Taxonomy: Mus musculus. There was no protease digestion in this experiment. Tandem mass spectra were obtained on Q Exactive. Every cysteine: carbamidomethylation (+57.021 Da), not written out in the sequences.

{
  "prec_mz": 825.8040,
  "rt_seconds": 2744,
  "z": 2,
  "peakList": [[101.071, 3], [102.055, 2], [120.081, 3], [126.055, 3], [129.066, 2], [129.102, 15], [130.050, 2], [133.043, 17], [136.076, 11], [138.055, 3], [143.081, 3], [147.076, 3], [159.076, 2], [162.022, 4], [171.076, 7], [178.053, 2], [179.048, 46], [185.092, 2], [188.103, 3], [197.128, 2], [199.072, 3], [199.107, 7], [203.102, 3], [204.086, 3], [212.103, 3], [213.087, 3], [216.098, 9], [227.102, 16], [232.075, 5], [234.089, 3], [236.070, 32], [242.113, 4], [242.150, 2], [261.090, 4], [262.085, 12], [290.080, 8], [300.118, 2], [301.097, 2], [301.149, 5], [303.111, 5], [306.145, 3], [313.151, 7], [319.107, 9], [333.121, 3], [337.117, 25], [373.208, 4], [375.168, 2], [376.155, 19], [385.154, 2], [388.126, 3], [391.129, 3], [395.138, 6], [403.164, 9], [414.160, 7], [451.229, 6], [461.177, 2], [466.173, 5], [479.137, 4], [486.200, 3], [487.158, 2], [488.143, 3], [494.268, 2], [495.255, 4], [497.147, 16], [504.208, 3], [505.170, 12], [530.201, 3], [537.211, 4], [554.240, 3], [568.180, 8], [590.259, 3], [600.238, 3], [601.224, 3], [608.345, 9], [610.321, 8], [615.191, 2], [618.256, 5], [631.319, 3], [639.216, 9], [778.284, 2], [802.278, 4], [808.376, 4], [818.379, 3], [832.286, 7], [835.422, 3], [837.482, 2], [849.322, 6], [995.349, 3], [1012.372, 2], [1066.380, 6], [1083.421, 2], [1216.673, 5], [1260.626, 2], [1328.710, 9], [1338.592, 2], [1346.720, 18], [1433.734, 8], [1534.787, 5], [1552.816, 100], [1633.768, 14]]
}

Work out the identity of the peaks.
  179.048 y1 +C
  236.070 y2 +G
  337.117 y3 +T
  497.147 y4 +C
  568.180 y5 +A
  639.216 y6 +A
  802.278 y7 +Y
  216.098 b2 +NT
  505.170 b4 +CE
  618.256 b5 +I
  778.284 b6 +C
  849.322 b7 +A
  1083.421 b9 +YA
  319.107 y3-H2O
  479.137 y4-H2O
  199.072 b2-NH3
  487.158 b4-H2O
  488.143 b4-NH3
  600.238 b5-H2O
  601.224 b5-NH3
  995.349 b8-NH3
  188.103 a2
  590.259 a5
  303.111 internal-AAC
  306.145 internal-AYA
  333.121 internal-ACT
  385.154 internal-CEI-H2O
  391.129 internal-TCE
  395.138 internal-CAY
  403.164 internal-CEI
  466.173 internal-CAYA
  504.208 internal-TCEI
  102.055 imm(E)
  133.043 imm(C(cam))
  136.076 imm(Y)

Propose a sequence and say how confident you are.
NTCEICAYAACTGC [0.99]

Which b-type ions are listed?
b2, b4, b5, b6, b7 and b9.